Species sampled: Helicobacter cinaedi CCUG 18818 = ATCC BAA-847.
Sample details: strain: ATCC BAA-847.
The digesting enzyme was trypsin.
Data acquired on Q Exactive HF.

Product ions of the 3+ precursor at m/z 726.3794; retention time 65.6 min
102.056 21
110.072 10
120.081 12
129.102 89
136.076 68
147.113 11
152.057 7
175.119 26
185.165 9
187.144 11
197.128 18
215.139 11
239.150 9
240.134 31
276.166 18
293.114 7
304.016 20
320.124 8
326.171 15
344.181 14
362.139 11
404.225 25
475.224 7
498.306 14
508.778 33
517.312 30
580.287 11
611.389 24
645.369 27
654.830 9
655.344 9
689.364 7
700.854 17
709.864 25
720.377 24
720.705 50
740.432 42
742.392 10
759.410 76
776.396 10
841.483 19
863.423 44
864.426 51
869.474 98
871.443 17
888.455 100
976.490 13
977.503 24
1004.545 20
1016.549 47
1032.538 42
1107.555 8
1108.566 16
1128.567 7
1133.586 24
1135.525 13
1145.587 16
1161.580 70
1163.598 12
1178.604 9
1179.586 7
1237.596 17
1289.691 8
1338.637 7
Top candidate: VREIIEEYEKENQLQTR
Match confidence: confident, 99%
Mods: none | Theoretical neutral mass: 2176.1124 Da | Precursor mass error: +1.8 ppm | Intensity explained: 65% | Cleavages seen: 13 of 16 | Protein match: ATP-dependent zinc metalloprotease FtsH (ftsH_2, A0AAI8ML69) | Position in protein: 607-623 | Protein's organism: Helicobacter cinaedi | Precursor neutral mass: 2176.116 Da | Residues the ladder does not order: V1-I4
What each peak is:
* 888.455 = y7
* 869.474 = b7
* 759.410 = y6
* 1161.580 = b9
* 136.076 = immonium Y
* 720.705 = precursor-NH3^3
* 1016.549 = y8
* 1032.538 = b8
* 740.432 = b6
* 508.778 = y8^2
* 517.312 = y4
* 645.369 = y5
* 175.119 = y1
* 709.864 = b11^2
* 404.225 = y3
* 611.389 = b5
* 1133.586 = a9
* 720.377 = precursor-H2O^3
* 102.056 = immonium E
* 1004.545 = a8
* 841.483 = a7
* 276.166 = y2
* 700.854 = b11-H2O^2
* 1145.587 = y9
* 498.306 = b4
* 120.081 = b2-NH3^2
* 742.392 = y6-NH3
* 654.830 = y10^2
* 239.150 = b2-NH3
* 1128.567 = y9-NH3
* 293.114 = int EY
Probable co-eluting peptide: ITEMISSSAENIR/2 at m/z 725.86, with b2 215.139, b3 344.181, b4 475.224, y7 776.396, y8 863.423